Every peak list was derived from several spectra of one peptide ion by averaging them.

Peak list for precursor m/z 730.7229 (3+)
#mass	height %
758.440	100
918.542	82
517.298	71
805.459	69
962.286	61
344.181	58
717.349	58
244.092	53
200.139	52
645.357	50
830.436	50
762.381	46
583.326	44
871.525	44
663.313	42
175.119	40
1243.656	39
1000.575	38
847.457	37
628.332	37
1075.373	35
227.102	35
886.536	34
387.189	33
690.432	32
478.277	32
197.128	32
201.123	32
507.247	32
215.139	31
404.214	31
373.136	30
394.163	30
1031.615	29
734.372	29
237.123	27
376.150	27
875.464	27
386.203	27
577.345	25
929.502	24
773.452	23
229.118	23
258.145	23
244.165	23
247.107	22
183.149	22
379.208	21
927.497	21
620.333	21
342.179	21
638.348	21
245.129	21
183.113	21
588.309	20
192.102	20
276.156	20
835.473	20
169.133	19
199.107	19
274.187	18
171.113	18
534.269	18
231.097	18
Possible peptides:
  YTELLNLVN(deam)EEILQLQEK, probable
  YTELLN(deam)LVNEEILQLQEK, outside chance
Theoretical neutral mass: 2189.1467 Da | Explained intensity: 41% | Bonds covered: 12 of 17 | Residues whose order the peaks leave open: Y1-E3, V8-E10, E17-K18
Identified fragments (top candidate): 758.44 = y6, 517.30 = y4, 344.18 = internal-TEL, 717.35 = b6-17, 645.36 = y5, 830.44 = b7-17, 871.53 = y7, 1000.58 = y8, 847.46 = b7, 628.33 = y5-17, 387.19 = y3-17, 507.25 = b4, 404.21 = y3, 394.16 = b3, 734.37 = b6, 237.12 = a2, 376.15 = b3-18, 386.20 = y3-18, 929.50 = b8-17, 258.15 = y2-18, 247.11 = b2-18, 620.33 = b5, 276.16 = y2

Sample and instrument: The sample was taken from Escherichia coli. Precursor fragmentation: HCD.